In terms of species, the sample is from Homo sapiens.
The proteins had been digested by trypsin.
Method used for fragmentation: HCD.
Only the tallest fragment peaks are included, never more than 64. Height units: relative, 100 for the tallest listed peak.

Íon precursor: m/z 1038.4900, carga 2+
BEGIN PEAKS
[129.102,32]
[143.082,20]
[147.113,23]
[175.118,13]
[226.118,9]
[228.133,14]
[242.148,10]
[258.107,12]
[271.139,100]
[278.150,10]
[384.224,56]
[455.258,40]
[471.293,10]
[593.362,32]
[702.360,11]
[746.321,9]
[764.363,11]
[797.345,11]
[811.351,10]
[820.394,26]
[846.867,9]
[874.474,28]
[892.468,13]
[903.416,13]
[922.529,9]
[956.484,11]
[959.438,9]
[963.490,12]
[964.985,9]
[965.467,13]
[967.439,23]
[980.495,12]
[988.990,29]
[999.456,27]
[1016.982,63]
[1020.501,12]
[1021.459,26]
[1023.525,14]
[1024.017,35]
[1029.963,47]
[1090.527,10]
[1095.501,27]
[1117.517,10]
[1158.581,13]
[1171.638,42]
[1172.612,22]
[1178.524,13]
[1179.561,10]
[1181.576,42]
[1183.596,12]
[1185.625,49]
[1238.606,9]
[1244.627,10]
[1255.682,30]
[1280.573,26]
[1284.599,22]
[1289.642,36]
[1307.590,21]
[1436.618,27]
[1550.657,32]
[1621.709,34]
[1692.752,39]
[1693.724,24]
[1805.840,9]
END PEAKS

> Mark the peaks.
y1-18	129.102
b1	143.082
y1	147.113
internal-QI	242.148
internal-QE	258.107
b2	271.139
y2	278.150
b3	384.224
b4	455.258
y13(2+)	811.351
y6	820.394
y14(2+)	846.867
y15(2+)	903.416
y16(2+)	967.439
b9	999.456
precursor-17(2+)	1029.963
y9	1178.524
y10	1307.590
y11	1436.618
y12	1550.657
y13	1621.709
y14	1692.752
y15	1805.840

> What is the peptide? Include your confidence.
[+43.0058]-VQIAANEETQEREEQMK
Probability: 90%

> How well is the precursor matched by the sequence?
With a calculated m/z of 1038.4867, the error comes to +3.1 ppm.

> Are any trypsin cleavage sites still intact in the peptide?
The count is 1, after R12.